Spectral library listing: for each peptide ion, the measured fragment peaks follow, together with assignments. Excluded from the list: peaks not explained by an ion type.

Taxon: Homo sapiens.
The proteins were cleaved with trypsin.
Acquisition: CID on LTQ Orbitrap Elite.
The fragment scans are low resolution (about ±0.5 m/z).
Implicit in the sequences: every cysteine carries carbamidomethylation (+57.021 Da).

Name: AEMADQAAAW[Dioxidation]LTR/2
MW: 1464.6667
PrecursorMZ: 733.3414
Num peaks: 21
276.2 11 y2
332.2 11 b3
389.3 22 y3
518.3 12 b5
607.4 83 y4
624.4 23 y11-18^2
628.3 14 b6-18
633.4 56 y11^2
646.3 32 b6
678.5 100 y5
699.3 21 b7-18
749.5 89 y6
788.5 28 b8
820.5 98 y7
859.5 21 b9
948.5 58 y8
1046.6 13 y9-17
1063.7 65 y9
1116.6 12 y10-18
1134.7 48 y10
1291.5 14 b12
Conf.: fairly high